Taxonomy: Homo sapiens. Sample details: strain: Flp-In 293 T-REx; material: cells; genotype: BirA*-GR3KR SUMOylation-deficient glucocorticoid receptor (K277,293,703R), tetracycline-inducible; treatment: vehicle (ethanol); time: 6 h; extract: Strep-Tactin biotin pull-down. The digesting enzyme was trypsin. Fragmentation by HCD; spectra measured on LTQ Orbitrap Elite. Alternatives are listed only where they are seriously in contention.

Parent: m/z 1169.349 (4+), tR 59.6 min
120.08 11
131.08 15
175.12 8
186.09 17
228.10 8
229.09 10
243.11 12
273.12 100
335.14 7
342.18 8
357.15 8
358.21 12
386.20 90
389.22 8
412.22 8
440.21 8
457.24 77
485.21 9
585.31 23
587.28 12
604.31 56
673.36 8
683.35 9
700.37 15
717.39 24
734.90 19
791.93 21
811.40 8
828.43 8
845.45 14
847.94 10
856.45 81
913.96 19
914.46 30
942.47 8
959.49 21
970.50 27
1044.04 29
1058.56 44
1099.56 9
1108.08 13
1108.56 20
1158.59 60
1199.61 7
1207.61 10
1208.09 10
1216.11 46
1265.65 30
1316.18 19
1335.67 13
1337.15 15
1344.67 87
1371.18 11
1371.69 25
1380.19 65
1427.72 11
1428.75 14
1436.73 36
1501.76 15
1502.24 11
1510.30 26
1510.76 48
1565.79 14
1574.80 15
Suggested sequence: (+57.02)-TNIAFLQNVLNNQQFLAGTVDTQFIDENPELFQLRPAQNR
Probability correct: 0.70
Precursor neutral mass: 4673.367 Da
Fragment annotation: b2 = 273.12; b3 = 386.20; y23++ = 1344.67; y14++ = 856.45; b4 = 457.24; y24++ = 1380.19; y19++ = 1158.59; b5 = 604.31; b13-NH3 = 1510.76; y20++ = 1216.11; b9 = 1058.56; y25++ = 1436.73; y21++ = 1265.65; y15++ iso1 = 914.46; y17++ = 1044.04; y16++ = 970.50; y24-NH3++ = 1371.69; b6 = 717.39; y5 = 585.31; y13++ = 791.93; b8 = 959.49; y15++ = 913.96; y12++ = 734.90; b6-NH3 = 700.37; y26-NH3++ = 1501.76; a1 = 131.08; b7 = 845.45; y18++ = 1108.08; y23-H2O++ = 1335.67; a3 = 358.21; internal QN = 243.11; b5-NH3 = 587.28; y24-H2O++ = 1371.18; imm F = 120.08; y25-H2O++ = 1427.72; y14-NH3++ = 847.94; internal NN = 229.09; y18-NH3++ = 1099.56; b4-NH3 = 440.21; b7-NH3 = 828.43; internal NNQ = 357.15; internal FLQ = 389.22; b8-NH3 = 942.47; y1 = 175.12; internal QNV = 342.18